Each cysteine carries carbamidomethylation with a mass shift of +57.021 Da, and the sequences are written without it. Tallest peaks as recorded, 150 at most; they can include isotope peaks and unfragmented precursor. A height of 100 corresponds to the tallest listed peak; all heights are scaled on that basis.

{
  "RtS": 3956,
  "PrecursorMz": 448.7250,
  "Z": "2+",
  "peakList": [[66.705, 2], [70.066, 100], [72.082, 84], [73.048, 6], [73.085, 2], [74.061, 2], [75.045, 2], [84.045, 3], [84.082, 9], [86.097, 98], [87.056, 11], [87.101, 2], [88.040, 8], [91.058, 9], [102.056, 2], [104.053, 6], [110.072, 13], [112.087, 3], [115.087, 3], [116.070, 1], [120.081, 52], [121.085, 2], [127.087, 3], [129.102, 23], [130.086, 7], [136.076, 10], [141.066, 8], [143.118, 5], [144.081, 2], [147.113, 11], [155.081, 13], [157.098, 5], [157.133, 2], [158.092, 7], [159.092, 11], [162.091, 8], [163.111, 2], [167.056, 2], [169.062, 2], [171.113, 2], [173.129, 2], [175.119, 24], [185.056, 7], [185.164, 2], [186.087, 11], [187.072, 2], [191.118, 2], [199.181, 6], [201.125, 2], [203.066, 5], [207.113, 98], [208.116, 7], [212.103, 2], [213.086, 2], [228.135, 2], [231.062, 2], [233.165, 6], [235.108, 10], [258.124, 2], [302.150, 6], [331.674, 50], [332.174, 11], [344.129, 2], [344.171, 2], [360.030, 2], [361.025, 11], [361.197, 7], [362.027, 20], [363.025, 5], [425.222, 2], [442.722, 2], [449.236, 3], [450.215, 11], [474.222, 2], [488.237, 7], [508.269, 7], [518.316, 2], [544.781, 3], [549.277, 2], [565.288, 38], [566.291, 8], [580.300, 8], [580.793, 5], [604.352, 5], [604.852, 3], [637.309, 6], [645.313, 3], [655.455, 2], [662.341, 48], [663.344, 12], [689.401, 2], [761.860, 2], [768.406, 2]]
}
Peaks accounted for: 175.12 is y1, 361.20 is y2, 508.27 is y3, 565.29 is y4, 662.34 is y5, 331.67 is y5++, 235.11 is b2, 158.09 is y1-NH3, 344.17 is y2-NH3, 645.31 is y5-NH3, 207.11 is a2, 127.09 is int PG-CO, 155.08 is int PG, 302.15 is int FPG, 70.07 is immonium P, 112.09 is immonium R-NH3, 120.08 is immonium F, 159.09 is immonium W, 121.09 is immonium F isotope, 208.12 is a2 isotope, 332.17 is y5++ isotope, 566.29 is y4 isotope, 663.34 is y5 isotope
Candidate: SFPGFWR
Assignment confidence: firm
Elemental formula: C45H57N11O9
Error: +1.5 ppm
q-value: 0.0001
Protein: 3-phosphoshikimate 1-carboxyvinyltransferase (MXAN_3520, Q1D6K9)
Residues: 411-417
Measured neutral mass: 895.435 Da

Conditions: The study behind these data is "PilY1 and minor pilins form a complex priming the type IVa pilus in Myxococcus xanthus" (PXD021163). Sample origin: Myxococcus xanthus DK 1622. Sample details: strain: DK1622 derivative. Enzymatic digestion was performed using trypsin. Run on Q Exactive.